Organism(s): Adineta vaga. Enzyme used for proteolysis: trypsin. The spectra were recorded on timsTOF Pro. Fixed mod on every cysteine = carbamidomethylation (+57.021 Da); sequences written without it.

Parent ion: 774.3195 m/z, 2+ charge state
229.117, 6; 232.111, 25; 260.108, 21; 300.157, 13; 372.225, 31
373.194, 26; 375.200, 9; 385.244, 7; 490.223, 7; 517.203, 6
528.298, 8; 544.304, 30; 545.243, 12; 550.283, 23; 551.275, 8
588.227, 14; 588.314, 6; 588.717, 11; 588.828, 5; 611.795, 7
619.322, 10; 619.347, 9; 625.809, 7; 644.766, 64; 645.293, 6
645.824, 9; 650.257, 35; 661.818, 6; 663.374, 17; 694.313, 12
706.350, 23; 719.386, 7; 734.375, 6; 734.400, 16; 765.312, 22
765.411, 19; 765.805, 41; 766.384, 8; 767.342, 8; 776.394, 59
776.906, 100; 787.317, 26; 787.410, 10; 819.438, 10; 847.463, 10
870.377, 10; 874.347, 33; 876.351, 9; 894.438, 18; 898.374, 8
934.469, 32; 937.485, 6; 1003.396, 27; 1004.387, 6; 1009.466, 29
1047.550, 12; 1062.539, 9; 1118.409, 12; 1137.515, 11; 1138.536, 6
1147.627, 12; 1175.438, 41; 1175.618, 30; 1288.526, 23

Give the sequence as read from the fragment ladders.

The neutral mass calculated from the precursor m/z 774.3195 and charge 2+ is 1546.624 Da.

The y ions, taken from the C-terminus, build up from water plus a proton (19.018):
y 375.200: +356.182 = a gap that this step does not resolve
y 490.223: +115.023 = D
y 650.257: +160.034 = C(+57.02)
y 787.317: +137.060 = H
y 874.347: +87.030 = S
y 1003.396: +129.049 = E
y 1118.409: +115.013 = D
y 1175.438: +57.029 = G
y 1288.526: +113.088 = L/I
MH+ minus the last y ion: 259.11 = a gap that could be C(+57.02) + V, or M + Q

b series read N-terminus first; origin at a proton (1.007):
b2 260.108: +259.101 = a gap that could be C(+57.02) + V, or M + Q
b3 373.194: +113.086 = L/I
b5 545.243: +172.049 = a gap that could be D + G
b 898.374: +353.131 = a gap that this step does not resolve

These steps get as far as [259.101]LGDESHCD[356.182], leaving the gaps open. Mass does not tell L from I, so L stands for either.

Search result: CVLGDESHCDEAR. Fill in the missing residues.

259.101 = C[+57.0215]V (calculated 259.099)
356.182 = EAR (calculated 356.181)
Calculated mass 1546.614 Da; observed 1546.624 Da.

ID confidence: 99%
Matched peaks: 375.200 [y(3)], 490.223 [y(4)], 650.257 [y(5)], 787.317 [y(6)], 874.347 [y(7)], 1003.396 [y(8)], 1118.409 [y(9)], 1175.438 [y(10)], 588.227 [y(10)^2], 1288.526 [y(11)], 644.766 [y(11)^2], 260.108 [b(2)], 373.194 [b(3)], 545.243 [b(5)], 898.374 [b(8)], 232.111 [a(2)], 870.377 [a(8)], 765.312 [prec-H2O^2], 765.805 [prec-NH3^2]